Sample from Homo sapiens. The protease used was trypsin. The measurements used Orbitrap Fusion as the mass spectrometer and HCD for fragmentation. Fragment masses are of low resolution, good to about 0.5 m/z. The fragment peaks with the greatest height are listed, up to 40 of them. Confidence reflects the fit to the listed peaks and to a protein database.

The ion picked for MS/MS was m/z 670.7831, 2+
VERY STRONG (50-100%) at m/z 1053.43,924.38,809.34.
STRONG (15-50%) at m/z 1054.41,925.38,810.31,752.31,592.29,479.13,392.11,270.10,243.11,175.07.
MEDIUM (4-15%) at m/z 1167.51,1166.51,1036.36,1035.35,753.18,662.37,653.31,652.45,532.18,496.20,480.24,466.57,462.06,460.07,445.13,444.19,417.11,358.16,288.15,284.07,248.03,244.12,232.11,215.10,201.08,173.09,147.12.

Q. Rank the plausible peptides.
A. SSLEDGC[Carbamidomethyl]LSC[Carbamidomethyl]GR
Confidence: 99%
Competing matches: none

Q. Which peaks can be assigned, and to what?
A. y2 = 232.11; y3 = 392.11; y4 = 479.13; y5 = 592.29; y6 = 752.31; y7 = 809.34; y8 = 924.38; y9 = 1053.43; y10 = 1166.51; b3 = 288.15; b4 = 417.11; b5 = 532.18; y2-NH3 = 215.10; y9-H2O = 1035.35; b3-H2O = 270.10; a2 = 147.12; y1 or b2 = 175.07; y4 isotope = 480.24; y6 isotope = 753.18; y7 isotope = 810.31; y8 isotope = 925.38; y9 isotope = 1054.41; y10 isotope = 1167.51

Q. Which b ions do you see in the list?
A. b3, b4 and b5.

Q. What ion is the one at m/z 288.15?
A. The annotation at m/z 288.15 is b3, which stands for the first 3 residues (SSL), charge 1+.

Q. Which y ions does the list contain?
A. y2, y3, y4, y5, y6, y7, y8, y9 and y10.

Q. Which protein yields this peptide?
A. DNA (cytosine-5)-methyltransferase 3B (DNMT3B, Q9UBC3), residues 429 to 440.